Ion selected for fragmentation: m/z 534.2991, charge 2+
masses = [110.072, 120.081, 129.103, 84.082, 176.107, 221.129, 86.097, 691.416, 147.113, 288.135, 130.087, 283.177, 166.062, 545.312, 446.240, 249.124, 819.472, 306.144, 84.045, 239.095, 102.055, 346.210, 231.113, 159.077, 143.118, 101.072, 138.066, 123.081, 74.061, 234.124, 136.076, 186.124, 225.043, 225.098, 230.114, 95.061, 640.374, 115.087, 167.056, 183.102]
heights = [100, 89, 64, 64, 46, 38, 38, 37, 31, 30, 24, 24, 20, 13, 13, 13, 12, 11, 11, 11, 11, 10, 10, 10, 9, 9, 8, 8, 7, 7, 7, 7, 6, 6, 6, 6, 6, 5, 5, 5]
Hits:
1. FTGAPGKYVK (likely)
Matched peaks:
74.061	immonium T
84.082	immonium K-NH3
120.081	immonium F
129.103	y1-H2O
130.087	y1-NH3
136.076	immonium Y
147.113	y1
221.129	a2
230.114	internal-TGA
231.113	b2-H2O
249.124	b2
283.177	internal-PGK
288.135	b3-H2O
306.144	b3
346.210	y6++
446.240	internal-PGKY
545.312	internal-PGKYV
691.416	y6
819.472	y8

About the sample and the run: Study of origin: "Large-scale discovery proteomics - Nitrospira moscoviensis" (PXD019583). The sample under study is from Nitrospira moscoviensis. Experimental condition: strain: M-1; genome: NZ_CP011801.1; material: cells; medium: NOB mineral salts medium with nitrite; setting: membrane bioreactor, steady state; extract: membrane protein fraction (DDM solubilised). For digestion, trypsin was used. Spectra were acquired on Q Exactive.